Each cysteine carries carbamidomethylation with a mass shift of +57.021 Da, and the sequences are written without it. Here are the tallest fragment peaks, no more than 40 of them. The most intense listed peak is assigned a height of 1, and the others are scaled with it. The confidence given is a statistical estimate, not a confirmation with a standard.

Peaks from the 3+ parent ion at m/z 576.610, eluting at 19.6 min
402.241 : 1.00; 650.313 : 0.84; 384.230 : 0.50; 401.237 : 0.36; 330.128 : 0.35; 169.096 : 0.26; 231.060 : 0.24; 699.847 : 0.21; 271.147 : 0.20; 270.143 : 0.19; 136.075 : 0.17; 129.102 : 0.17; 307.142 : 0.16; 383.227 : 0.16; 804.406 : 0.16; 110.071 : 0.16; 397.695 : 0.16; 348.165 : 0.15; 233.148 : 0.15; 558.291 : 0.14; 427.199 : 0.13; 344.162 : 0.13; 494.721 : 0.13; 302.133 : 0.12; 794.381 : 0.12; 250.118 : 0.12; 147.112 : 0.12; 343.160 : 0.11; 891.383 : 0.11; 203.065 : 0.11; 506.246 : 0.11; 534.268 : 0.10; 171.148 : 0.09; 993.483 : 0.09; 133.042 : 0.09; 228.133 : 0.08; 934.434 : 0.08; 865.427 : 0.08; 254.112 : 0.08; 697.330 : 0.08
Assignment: DDVVPDRHPYVQCK
Probability: 99%
Next best: n/a
Modified residues: only the fixed ones | Formula: C74H114N22O24S | Bonds covered: 8 of 13 | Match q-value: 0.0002 | Source protein: Uncharacterized protein LOC116303925 (LOC116303925, A0A6P8IT01) | Protein positions: 125-138 | Residues the ladder does not order: P5-H8, V11-Q12
Peak assignments:
  650.313 y10++
  330.128 b3+
  231.060 b2+
  699.847 y11++
  136.075 imm(Y)
  129.102 y1-H2O+
  307.142 y2+
  110.071 imm(H)
  397.695 y6++
  302.133 a3+
  794.381 y6+
  147.112 y1+
  203.065 a2+
  506.246 int. PDRH
  534.268 y4+
  133.042 imm(C(cam))
  934.434 b8+
  697.330 y5+

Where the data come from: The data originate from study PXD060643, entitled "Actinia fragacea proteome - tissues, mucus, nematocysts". The sample analysed here came from Actinia fragacea. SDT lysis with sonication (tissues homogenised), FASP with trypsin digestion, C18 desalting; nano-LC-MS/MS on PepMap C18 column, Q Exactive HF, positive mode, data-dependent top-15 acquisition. Sample details: extract: SDT buffer protein extract, trypsin digest. Protease for the digest: trypsin. The data come from Q Exactive HF.